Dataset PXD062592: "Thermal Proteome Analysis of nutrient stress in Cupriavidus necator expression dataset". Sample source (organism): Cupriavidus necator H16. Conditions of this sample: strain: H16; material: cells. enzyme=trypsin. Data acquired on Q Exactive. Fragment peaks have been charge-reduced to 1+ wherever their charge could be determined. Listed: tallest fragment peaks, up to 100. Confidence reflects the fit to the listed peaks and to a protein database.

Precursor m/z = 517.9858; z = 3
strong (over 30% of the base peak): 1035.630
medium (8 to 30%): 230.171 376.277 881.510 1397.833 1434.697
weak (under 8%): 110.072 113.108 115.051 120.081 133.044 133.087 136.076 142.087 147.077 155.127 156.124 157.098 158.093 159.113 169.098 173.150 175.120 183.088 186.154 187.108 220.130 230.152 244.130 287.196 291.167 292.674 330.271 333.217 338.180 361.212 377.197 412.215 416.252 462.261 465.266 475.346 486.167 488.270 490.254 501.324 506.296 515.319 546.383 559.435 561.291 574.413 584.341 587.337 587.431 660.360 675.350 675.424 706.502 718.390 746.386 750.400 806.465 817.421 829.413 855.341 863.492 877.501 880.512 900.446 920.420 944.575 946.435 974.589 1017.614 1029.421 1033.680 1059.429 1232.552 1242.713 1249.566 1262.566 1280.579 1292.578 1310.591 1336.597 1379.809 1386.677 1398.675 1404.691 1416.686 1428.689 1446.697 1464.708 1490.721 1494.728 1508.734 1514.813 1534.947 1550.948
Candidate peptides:
  [TMT6plex]-K[TMT6plex]FAEGNAK[TMT6plex]: likely
Neutral mass: 1550.936 Da
Labelled peaks: 120.08: F immonium; 230.17: intact tag; 376.28: y1; 559.44: a1; 587.43: b1; 706.50: a2; 974.59: b5-17